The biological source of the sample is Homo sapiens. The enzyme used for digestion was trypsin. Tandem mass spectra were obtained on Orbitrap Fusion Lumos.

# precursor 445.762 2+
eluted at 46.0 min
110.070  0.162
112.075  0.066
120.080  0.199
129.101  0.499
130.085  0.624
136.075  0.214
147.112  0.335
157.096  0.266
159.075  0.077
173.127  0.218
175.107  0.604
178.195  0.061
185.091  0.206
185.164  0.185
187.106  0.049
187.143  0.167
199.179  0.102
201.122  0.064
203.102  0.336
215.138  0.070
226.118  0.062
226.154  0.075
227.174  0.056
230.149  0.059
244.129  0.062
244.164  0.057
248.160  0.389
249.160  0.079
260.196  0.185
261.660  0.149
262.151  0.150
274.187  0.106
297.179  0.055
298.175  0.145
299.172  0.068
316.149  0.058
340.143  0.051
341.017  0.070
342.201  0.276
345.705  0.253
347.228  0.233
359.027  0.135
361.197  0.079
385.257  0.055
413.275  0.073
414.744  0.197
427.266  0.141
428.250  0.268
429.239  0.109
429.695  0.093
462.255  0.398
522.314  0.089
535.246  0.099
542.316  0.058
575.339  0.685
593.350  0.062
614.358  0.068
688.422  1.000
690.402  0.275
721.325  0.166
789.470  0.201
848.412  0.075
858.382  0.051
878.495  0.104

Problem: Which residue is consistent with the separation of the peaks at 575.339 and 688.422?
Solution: Gap 113.083: leucine or isoleucine (L/I), residue mass 113.084.

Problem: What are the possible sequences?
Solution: TTLVESLK, 0.99

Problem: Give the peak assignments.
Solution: 147.11 = y1, 260.20 = y2, 347.23 = y3, 575.34 = y5, 688.42 = y6, 789.47 = y7, 203.10 = b2, 129.10 = y1-H2O, 130.09 = y1-NH3, 185.09 = b2-H2O, 298.18 = b3-H2O, 175.11 = a2, 316.15 = int(VES), 342.20 = int(LVE)

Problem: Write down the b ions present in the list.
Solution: b2.

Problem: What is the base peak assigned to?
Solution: The peak at m/z 688.422 belongs to y6, i.e. the last 6 residues (LVESLK), charge 1+.

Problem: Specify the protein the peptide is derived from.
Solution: Death-associated protein kinase 1 (DAPK1, P53355), residues 701 to 708.

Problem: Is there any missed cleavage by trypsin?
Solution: There are none.